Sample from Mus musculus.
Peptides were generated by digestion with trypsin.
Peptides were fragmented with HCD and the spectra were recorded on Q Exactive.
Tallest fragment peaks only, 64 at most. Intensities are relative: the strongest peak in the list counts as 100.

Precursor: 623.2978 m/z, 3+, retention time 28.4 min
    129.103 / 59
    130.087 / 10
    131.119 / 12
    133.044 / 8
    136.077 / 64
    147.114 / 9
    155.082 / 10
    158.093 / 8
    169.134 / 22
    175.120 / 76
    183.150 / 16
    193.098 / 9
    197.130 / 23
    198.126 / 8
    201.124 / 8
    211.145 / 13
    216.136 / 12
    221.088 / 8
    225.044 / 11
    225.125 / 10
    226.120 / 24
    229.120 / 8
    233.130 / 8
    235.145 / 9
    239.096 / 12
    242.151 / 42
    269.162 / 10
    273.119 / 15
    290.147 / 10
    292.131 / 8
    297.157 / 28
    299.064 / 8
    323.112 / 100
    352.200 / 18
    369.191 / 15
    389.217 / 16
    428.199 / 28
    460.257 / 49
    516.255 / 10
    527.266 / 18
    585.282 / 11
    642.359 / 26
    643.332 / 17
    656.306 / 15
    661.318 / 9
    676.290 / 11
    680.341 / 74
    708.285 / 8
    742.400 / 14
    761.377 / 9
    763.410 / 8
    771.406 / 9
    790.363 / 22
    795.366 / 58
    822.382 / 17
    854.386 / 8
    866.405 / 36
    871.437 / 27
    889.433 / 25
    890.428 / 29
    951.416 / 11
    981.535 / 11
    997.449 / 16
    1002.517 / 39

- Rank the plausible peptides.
  #1 SKPGAAMVEMADGYAVDR: almost certain, 99%

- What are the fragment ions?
  136.077,imm(Y)
158.093,y1-NH3
175.120,y1
198.126,b2-H2O
216.136,b2
226.120,internal PGA
273.119,y2-NH3
290.147,y2
292.131,internal GYA
297.157,internal PGAA
352.200,b4-H2O
389.217,y3
428.199,internal PGAAM
460.257,y4
527.266,internal PGAAMV
643.332,b7
680.341,y6
742.400,b8
795.366,y7
866.405,y8
871.437,b9
997.449,y9

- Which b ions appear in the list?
  b2, b7, b8 and b9.

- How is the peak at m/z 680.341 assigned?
  The peak at m/z 680.341 is y6: the last 6 residues (GYAVDR), charge 1+.